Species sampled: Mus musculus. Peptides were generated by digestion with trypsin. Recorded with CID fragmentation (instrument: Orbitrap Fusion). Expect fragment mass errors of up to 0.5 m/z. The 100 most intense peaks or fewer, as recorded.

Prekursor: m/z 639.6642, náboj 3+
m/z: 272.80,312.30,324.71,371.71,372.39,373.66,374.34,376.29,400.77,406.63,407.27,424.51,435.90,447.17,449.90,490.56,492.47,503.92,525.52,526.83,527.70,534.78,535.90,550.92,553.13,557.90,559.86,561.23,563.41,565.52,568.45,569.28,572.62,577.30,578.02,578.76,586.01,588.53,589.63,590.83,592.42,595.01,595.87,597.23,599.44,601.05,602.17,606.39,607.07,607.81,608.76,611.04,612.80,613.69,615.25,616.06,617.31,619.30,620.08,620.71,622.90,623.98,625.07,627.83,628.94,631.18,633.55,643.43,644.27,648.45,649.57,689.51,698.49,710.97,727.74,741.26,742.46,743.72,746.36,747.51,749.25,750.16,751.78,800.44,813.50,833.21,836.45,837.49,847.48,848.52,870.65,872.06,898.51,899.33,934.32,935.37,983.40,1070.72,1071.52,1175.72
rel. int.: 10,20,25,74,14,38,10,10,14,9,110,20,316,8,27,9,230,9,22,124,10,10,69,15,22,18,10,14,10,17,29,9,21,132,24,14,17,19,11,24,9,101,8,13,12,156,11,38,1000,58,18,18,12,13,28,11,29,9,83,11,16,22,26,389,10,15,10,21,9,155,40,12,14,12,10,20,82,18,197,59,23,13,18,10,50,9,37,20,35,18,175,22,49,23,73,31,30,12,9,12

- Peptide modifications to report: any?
  Yes: a TMT 6/10/11-plex tag on the N-terminus and phosphorylation on S14.

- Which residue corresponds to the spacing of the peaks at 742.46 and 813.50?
  That is a gap of 71.04, so it matches alanine (A) (residue mass 71.04).

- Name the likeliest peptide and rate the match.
  [TMT6plex]-AEAAAVAGLSTPGS[Phospho]LHR [fairly high]

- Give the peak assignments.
  312.30 y2+; 746.36 y6+; 373.66 y6++; 847.48 y7+; 934.32 y8+; 643.43 b5+; 742.46 b6+; 813.50 b7+; 870.65 b8+; 435.90 b8++; 983.40 b9+; 492.47 b9++; 535.90 b10++; 872.06 b16++; 648.45 y6-H3PO4+; 324.71 y6-H3PO4++; 836.45 y8-H3PO4+; 526.83 b10-H2O++; 577.30 b11-H2O++; 407.27 y3-H2O+ or b7++; 607.07 p-H3PO4+++; 644.27 b5+ M+1; 649.57 y6-H3PO4+ M+1; 747.51 y6+ M+1; 837.49 y8-H3PO4+ M+1; 848.52 y7+ M+1; 935.37 y8+ M+1